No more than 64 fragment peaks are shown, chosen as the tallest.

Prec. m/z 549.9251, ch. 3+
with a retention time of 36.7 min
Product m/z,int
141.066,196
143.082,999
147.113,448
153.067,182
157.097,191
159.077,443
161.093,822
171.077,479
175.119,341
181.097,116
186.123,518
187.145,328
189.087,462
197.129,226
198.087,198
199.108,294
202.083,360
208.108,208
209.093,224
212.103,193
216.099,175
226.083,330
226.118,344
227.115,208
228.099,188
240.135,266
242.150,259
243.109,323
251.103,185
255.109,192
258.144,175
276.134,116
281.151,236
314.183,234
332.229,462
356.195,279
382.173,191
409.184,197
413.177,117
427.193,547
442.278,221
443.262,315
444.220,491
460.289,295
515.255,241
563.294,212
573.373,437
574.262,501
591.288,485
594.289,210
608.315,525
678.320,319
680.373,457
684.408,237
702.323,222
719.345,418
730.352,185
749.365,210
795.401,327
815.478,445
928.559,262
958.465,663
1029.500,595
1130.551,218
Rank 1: STGGGTGTAYDRKDYV
Confidence: confident, 99%
Chemical formula: C69H106N20O27
Calculated monoisotopic mass: 1646.7536 Da
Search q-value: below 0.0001
From protein: Claudin (CLDN3, A0A9L0S6H1)
Residues: 203-218
Measured neutral mass: 1646.753 Da
Assigned peaks:
161.09  a2
171.08  b2-H2O
189.09  b2
198.09  int. TGG-H2O
216.10  int. TGG
228.10  b3-H2O
281.15  y2
515.26  y8++
563.29  int. YDRK
594.29  y10++
680.37  y5
730.35  y14++
795.40  y6
958.47  y7
1029.50  y8
1130.55  y9
Likely also present: KNSNFQLNQLQGKK [z=3] - y1 147.11, y3 332.23, b4 444.22, y4 460.29, y5 573.37, b5 591.29, b6 719.35, y7 815.48, y8 928.56

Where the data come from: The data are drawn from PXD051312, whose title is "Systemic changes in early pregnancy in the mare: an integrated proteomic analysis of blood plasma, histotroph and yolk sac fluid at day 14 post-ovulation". The specimen is from Equus caballus. The enzyme used for digestion was trypsin. Fragmentation was carried out by HCD.